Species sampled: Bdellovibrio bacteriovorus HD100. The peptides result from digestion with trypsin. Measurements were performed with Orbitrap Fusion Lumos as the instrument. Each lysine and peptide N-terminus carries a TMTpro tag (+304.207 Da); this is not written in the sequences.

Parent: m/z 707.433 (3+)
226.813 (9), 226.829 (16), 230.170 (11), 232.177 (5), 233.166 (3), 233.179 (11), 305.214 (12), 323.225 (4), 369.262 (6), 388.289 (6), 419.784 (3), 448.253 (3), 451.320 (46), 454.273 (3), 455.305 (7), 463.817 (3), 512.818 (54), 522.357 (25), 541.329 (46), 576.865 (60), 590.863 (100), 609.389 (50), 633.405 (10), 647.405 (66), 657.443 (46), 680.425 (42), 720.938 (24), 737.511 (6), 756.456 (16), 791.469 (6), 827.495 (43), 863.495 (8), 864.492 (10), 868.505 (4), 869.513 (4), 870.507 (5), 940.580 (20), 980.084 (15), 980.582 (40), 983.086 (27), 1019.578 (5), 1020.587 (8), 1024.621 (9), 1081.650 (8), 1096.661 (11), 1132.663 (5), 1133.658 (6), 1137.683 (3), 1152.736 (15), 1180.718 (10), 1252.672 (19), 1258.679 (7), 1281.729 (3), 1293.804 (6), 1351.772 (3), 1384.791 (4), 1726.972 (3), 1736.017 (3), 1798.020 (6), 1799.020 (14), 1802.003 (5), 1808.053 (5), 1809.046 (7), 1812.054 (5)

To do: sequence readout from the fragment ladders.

From precursor m/z 707.433 and charge 3+, the neutral mass comes to 2119.277 Da.

Take water plus a proton (19.018) as the start and read the y series from the C-terminus:
y1 451.320: +432.302 = K(+304.21)
y2 522.357: +71.037 = A
y3 609.389: +87.032 = S
y4 680.425: +71.036 = A
y5 827.495: +147.070 = F
y6 940.580: +113.085 = L/I
y8 1096.661: +156.081 = possibly G + V (order not shown)
Remainder from the last y ion to MH+: 1023.62 = a gap (residues unknown)

Here is the b series, read from the N-terminus and starting from a proton (1.007):
b1 737.511: +736.504 = K(+304.21) with the terminal +304.21
b? 1024.621: +287.110 = possibly T + W (order not shown)
b? 1081.650: +57.029 = G
b? 1180.718: +99.068 = V
b? 1293.804: +113.086 = L/I

These singly charged ions give only part of the sequence: K[287.110]GVLFASAK. L is written for L/I.

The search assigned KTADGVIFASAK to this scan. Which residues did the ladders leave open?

The gap of 287.110 is TAD, calculated 287.112.
The whole peptide comes to 2119.282 Da, against 2119.277 measured.

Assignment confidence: 99%
Peak annotations: 451.32 [y(1) +K]; 522.36 [y(2) +A]; 609.39 [y(3) +S]; 680.43 [y(4) +A]; 827.50 [y(5) +F]; 940.58 [y(6) +I]; 1096.66 [y(8) +GV]; 737.51 [b(1) +K]; 369.26 [b(1) 2+]; 419.78 [b(2) 2+ +T]; 455.31 [b(3) 2+ +A]; 1024.62 [b(4) +D]; 512.82 [b(4) 2+]; 1081.65 [b(5) +G]; 541.33 [b(5) 2+]; 1180.72 [b(6) +V]; 590.86 [b(6) 2+]; 1293.80 [b(7) +I]; 647.41 [b(7) 2+]; 720.94 [b(8) 2+ +F]; 756.46 [b(9) 2+ +A]; 305.21 [intact tag]